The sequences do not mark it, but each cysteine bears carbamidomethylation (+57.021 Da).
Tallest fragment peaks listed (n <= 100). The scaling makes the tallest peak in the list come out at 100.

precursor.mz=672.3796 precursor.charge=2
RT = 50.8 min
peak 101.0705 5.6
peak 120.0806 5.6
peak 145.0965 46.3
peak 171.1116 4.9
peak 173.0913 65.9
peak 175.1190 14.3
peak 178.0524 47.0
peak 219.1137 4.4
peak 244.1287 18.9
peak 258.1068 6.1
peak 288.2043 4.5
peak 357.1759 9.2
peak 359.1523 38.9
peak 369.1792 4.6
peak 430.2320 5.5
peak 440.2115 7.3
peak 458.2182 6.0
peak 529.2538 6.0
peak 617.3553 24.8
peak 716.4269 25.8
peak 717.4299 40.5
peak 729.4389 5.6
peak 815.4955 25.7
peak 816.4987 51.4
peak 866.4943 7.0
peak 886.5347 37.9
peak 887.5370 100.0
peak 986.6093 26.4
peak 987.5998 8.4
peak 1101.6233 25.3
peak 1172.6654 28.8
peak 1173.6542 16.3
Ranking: {"TAADVAVVSELLR": "99%"}
Mods: none; Formula: C58H102N16O20; Calculated mass: 1342.7456 Da; Mass error: -0.7 ppm; Explained intensity: 47%; Backbone bonds with an ion: 9 of 12; Species: Amycolatopsis mediterranei; Observed mass: 1342.745 Da; Residues the ladder does not order: T1-A2, S9-L11
Explained peaks: 173.0913: b2 | 145.0965: a2 | 359.1523: b4 | 886.5347: y8 | 716.4269: y6 | 815.4955: y7 | 617.3553: y5 | 244.1287: b3 | 175.1190: y1 | 357.1759: int(AADV) | 440.2115: b5-H2O | 258.1068: int(AAD) | 529.2538: b6 | 458.2182: b5 | 171.1116: int(VA) | 288.2043: y2

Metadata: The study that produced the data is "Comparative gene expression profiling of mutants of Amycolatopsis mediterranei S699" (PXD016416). Species sampled: Amycolatopsis mediterranei S699. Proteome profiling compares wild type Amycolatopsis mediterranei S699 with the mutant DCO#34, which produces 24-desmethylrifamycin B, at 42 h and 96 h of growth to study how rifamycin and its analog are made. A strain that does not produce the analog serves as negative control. The proteins underwent trypsin digestion. Instrument of acquisition: Q Exactive.